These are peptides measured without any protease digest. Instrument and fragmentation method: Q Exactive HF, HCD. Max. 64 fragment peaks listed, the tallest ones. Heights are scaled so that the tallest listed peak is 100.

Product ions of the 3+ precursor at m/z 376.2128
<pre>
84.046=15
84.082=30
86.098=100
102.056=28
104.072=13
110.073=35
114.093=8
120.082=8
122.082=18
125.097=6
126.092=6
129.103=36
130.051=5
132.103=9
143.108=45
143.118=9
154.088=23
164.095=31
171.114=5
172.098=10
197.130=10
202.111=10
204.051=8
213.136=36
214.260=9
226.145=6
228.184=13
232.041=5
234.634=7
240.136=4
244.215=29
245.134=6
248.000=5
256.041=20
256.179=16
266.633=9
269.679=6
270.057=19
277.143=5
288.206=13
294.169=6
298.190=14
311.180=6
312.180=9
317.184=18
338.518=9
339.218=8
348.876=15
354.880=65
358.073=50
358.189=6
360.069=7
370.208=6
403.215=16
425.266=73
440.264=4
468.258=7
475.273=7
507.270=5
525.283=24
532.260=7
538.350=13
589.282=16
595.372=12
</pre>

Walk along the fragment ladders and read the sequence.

The precursor at m/z 376.2128 with charge 3+ has a neutral mass of 1125.617 Da.

y series | from C-terminus | start H2O + H+ (19.018):
y1 132.103: +113.085 = L/I
y2 288.206: +156.103 = R
y3 425.266: +137.060 = H
y4 538.350: +113.084 = L/I
y5 595.372: +57.022 = G
Gap from the last y ion to MH+: 531.25 = a stretch of undetermined residues

The b-ion series, read from the N-terminus, with a start of 1.007 (one proton):
b2 256.179: +255.172 = a gap that may be R + V (this step gives no order)
b3 403.215: +147.036 = M(+15.99)
b4 532.260: +129.045 = E
b5 589.282: +57.022 = G

These singly charged ions give only part of the sequence: [gap 255.172]M[Oxidation]EGLHRL. I and L are not distinguished.

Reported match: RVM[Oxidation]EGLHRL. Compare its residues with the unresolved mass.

RV accounts for the 255.172 gap (calc. 255.170).
Total: 1125.608 Da calculated, 1125.617 Da from the precursor.

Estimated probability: 0.99
Fragment ions:
86.098: imm. L/I
425.266: y3
354.880: p-CH4SO^3
213.136: y3^2
110.073: imm. H
102.056: imm. E
525.283: b5-CH4SO
403.215: b3
589.282: b5
256.179: b2
84.046: imm. E-H2O
298.190: y5^2
228.184: a2
538.350: y4
288.206: y2
595.372: y5
202.111: b3^2
266.633: b4^2
132.103: y1
339.218: b3-CH4SO
114.093: y1-H2O
120.082: b2-NH3^2
532.260: b4
468.258: b4-CH4SO
269.679: y4^2
370.208: p-H2O^3